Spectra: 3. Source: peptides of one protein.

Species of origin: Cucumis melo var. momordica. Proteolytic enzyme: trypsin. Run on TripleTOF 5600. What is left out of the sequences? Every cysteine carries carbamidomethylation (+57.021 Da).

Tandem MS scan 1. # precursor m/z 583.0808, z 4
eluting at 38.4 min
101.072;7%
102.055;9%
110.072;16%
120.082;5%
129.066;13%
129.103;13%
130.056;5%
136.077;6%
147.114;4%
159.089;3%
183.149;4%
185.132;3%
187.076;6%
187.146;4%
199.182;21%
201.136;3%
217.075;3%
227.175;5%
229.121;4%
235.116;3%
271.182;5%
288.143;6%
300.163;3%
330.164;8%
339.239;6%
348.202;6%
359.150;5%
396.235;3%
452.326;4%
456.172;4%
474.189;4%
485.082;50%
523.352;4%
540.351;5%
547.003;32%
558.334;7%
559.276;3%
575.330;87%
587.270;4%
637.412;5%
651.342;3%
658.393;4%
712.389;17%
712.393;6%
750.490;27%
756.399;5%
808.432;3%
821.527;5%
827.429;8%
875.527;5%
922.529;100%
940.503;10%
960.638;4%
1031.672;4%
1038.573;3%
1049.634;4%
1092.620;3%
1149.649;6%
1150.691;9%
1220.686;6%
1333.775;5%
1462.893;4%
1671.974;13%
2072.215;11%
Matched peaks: {"922.529": "y8+", "575.330": "y5+", "712.389": "y6+", "110.072": "imm. H", "129.066": "b2+", "1671.974": "y16+", "2072.215": "y20+", "102.055": "imm. E", "330.164": "internal TDL", "101.072": "a2+", "339.239": "internal PLK", "348.202": "internal PIH", "1149.649": "y11+", "1220.686": "y12+", "1333.775": "y13+", "120.082": "imm. F", "359.150": "b4+", "587.270": "b6+", "452.326": "internal PLKL", "474.189": "b5+", "456.172": "b5-H2O+", "1092.620": "y10+", "559.276": "a6+", "808.432": "y7-NH3+"}
Leading candidate: AGETDLAPLKLAGGIPIHPGFVR 99%

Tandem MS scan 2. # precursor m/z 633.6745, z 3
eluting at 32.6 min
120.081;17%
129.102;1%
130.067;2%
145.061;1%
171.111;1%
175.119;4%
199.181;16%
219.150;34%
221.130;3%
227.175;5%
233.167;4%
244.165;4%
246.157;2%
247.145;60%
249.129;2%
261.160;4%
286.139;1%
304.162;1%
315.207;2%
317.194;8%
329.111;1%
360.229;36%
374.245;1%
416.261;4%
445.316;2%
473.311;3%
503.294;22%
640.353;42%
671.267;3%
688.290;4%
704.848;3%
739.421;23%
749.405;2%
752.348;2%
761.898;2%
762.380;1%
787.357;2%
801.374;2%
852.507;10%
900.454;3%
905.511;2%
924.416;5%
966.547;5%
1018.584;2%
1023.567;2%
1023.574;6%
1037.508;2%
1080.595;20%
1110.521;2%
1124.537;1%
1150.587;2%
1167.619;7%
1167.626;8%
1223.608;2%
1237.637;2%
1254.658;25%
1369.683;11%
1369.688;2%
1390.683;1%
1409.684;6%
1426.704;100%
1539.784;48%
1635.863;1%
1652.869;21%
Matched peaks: {"1426.704": "y15+", "247.145": "b2+", "1539.784": "y16+", "640.353": "y6+", "360.229": "b3+", "219.150": "a2+", "1254.658": "y13+", "739.421": "y7+", "503.294": "y5+", "1652.869": "y17+", "1080.595": "y11+", "120.081": "imm. F", "199.181": "internal LI-CO", "1369.683": "y14+", "852.507": "y8+", "1167.626": "y12+", "317.194": "y3+", "1409.684": "y15-NH3+", "227.175": "internal LI", "966.547": "y9+", "233.167": "internal FL-CO", "261.160": "internal FL", "416.261": "y4+", "175.119": "y1+", "473.311": "b4+", "704.848": "y15-H2O++", "445.316": "a4+", "1150.587": "y12-NH3+", "246.157": "y2+", "1237.637": "y13-NH3+", "1023.567": "y10+", "1635.863": "b17-H2O+", "171.111": "internal IG", "286.139": "internal IGD", "145.061": "internal SG", "374.245": "internal FLI"}
Leading candidate: VFLIGDSSGGNLVHSVAAR 99%

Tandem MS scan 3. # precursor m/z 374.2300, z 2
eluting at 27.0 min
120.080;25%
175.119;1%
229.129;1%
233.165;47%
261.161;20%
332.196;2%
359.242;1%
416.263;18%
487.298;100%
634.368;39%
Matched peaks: {"487.298": "y5+", "233.165": "a2+", "634.368": "y6+", "120.080": "imm. F", "261.161": "b2+", "416.263": "y4+", "332.196": "b3+", "175.119": "y1+", "359.242": "y3+", "229.129": "y2-NH3+"}
Leading candidate: LFAGIAR 99%

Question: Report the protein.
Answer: Carboxylesterase 15 (E6C27_scaffold82G001000, A0A5A7V9G7).

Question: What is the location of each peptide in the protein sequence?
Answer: VFLIGDSSGGNLVHSVAAR (166-184), AGETDLAPLKLAGGIPIHPGFVR (185-207), LFAGIAR (325-331).

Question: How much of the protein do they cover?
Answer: The peptides include 49 of the 336 residues of the protein (15%).